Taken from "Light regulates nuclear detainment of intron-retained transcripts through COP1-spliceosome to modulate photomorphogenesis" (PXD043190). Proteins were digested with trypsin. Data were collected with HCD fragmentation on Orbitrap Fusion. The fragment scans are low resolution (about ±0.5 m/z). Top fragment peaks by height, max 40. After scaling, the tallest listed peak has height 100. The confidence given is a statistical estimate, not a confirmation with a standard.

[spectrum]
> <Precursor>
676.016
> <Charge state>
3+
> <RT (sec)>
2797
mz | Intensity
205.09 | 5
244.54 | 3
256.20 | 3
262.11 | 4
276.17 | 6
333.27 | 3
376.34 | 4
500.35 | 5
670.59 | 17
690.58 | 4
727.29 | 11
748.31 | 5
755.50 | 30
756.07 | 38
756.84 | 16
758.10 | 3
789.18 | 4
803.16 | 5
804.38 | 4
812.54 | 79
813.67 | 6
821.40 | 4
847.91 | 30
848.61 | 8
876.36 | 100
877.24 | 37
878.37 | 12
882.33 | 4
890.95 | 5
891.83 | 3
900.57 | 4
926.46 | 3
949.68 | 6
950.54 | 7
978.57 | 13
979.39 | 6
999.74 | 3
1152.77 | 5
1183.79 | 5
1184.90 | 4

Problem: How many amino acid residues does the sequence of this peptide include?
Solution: Residue count: 20.

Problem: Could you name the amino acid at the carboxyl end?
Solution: Glutamate (E)

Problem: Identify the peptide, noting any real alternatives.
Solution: AGFGALGIRPSPPGREESVE
Confidence: very strong, 99%

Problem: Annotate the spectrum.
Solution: 276.17 b3; 333.27 b4; 670.59 y12^2+; 727.29 y13^2+; 748.31 y6; 755.50 y14^2+; 847.91 y16^2+; 876.36 y17^2+; 949.68 y18^2+

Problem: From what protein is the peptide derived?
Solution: Protoporphyrinogen oxidase 1, chloroplastic (PPOX1, P55826), residues 176 to 195; it is shared, with other genes numbering 1.